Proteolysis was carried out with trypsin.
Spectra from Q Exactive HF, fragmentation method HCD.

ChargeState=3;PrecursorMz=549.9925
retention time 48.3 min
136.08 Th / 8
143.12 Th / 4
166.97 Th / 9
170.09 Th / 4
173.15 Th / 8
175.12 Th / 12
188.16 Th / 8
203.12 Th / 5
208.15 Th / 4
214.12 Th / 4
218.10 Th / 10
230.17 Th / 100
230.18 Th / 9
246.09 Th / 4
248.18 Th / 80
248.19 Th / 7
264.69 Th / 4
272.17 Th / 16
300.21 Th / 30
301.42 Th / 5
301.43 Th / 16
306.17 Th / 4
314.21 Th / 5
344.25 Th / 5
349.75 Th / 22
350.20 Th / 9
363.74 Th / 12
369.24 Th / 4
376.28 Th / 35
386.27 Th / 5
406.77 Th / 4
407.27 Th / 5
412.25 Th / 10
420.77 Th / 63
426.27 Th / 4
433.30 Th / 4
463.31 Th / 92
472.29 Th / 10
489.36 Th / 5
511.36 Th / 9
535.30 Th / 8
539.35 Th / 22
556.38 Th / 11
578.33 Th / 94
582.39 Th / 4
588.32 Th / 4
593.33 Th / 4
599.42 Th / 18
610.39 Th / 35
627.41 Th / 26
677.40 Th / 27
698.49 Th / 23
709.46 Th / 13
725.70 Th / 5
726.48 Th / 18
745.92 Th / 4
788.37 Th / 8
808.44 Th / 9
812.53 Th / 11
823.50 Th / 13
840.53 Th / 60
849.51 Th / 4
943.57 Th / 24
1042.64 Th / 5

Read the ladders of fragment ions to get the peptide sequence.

The precursor, m/z 549.9925 with charge state 3+, has neutral mass 1646.956 Da.

y ladder, starting at 19.018 for water plus a proton, read from the C-terminus:
y1 376.28: +357.26 = K(+229.16)
y2 463.31: +87.03 = S
y3 578.33: +115.02 = D
y4 677.40: +99.07 = V
y5 808.44: +131.04 = M
MH+ exceeds the last y ion by 839.52, corresponding to a gap, not read here

Reading the b ions from the N-terminus, with a proton (1.007) as the start:
b1 386.27: +385.26 = R with the terminal +229.16
b3 556.38: +170.11 = a gap that may be A + V, or G + L/I (this step gives no order)
b4 627.41: +71.03 = A
b5 726.48: +99.07 = V
b6 840.53: +114.05 = N

Combined: [TMT6plex]-R{170.11}AVNMVDSK[TMT6plex]. These steps give only the mass of each gap.

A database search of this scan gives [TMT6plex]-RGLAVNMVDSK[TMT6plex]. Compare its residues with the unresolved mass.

GL accounts for the 170.11 gap (calc. 170.106).
Total: 1646.954 Da calculated, 1646.956 Da from the precursor.

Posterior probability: 0.99
Explained peaks: y1 376.28; y2 463.31; y3 578.33; y4 677.40; y5 808.44; b1 386.27; b3 556.38; b4 627.41; b4++ 314.21; b5 726.48; b5++ 363.74; b6 840.53; b6++ 420.77; b9++ 593.33; b2-NH3 426.27; b3-NH3 539.35; b4-NH3 610.39; b5-NH3 709.46; b6-NH3 823.50; b6-NH3++ 412.25; a4 599.42; a5 698.49; a6 812.53; int. VN 214.12; int. NM-CO 218.10; int. NM 246.09; intact tag 230.17